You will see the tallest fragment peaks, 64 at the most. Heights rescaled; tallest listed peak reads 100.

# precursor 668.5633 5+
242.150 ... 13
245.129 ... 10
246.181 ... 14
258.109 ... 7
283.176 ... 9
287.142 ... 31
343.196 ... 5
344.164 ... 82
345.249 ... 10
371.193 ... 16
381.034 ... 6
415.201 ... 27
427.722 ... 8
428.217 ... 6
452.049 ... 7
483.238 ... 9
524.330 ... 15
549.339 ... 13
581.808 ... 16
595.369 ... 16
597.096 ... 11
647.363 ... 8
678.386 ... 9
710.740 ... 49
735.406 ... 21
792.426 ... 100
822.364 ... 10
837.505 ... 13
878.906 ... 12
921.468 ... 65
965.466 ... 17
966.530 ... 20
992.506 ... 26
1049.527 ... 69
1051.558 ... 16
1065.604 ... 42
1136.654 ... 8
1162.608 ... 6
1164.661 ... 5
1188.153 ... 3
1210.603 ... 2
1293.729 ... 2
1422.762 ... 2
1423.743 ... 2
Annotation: 524.330 is y4; 595.369 is y5; 837.505 is y7; 966.530 is y8; 1136.654 is y10; 678.386 is y18+++; 1065.604 is y19++; 710.740 is y19+++; 965.466 is b8; 483.238 is b8++
Putative peptide: HKDLVEDQPFPGLLRTENLGLEELAHVLR, very likely, 90%
PTMs: none; Calculated monoisotopic mass: 3337.7783 Da; Backbone bonds with an ion: 8 of 28; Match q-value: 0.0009; From protein: Mitochondrial mRNA pseudouridine synthase Rpusd3 (Rpusd3, Q14AI6); Position in protein: 45-73; Species: Mus musculus; Neutral mass: 3337.780 Da; Order taken from the database: H1-Q8, P9-F10, G12-L19, G20-L21, E23-L24, H26-R29

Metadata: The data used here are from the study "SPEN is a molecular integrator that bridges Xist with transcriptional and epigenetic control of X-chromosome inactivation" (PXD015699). Taxonomy: Mus musculus. Sample details: material: nuclear extract; extract: GFP-trap immunoprecipitate. Enzymatic digestion was performed using trypsin. Fragmentation: HCD; instrument: Q Exactive HF-X.